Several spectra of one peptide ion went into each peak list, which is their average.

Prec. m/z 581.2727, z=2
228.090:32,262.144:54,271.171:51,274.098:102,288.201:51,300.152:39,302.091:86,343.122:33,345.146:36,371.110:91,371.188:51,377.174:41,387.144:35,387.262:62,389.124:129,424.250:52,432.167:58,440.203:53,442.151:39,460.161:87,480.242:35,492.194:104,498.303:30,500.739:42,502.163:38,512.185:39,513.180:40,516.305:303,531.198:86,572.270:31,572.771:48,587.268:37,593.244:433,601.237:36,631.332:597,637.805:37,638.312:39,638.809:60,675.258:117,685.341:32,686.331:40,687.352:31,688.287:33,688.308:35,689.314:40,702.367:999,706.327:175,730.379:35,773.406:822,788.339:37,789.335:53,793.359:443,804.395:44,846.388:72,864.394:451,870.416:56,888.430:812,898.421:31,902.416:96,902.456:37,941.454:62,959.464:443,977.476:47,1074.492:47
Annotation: 702.367 -> y6 | 773.406 -> y7 | 888.430 -> y8 | 631.332 -> y5 | 959.464 -> y9 | 516.305 -> y4 | 389.124 -> b4 | 274.098 -> b3 | 371.110 -> b4-H2O | 460.161 -> b5 | 302.091 -> internal DAD | 531.198 -> b6 | 941.454 -> y9-H2O | 387.262 -> y3 | 432.167 -> a5 | 870.416 -> y8-H2O | 271.171 -> y2-NH3 | 288.201 -> y2 | 1074.492 -> y10 | 513.180 -> b6-H2O | 442.151 -> b5-H2O | 387.144 -> internal AADE | 480.242 -> y9^2 | 685.341 -> y6-NH3 | 498.303 -> y4-H2O
Sequence: SDADAADEVLR
ID confidence: almost certain
Molecular formula: C46H76N14O21; Calculated mass: 1160.5309 Da; Share of listed intensity explained: 62%; Backbone bonds with an ion: 9 of 10

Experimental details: The specimen is from Zea mays. Ion dissociation was performed by CID.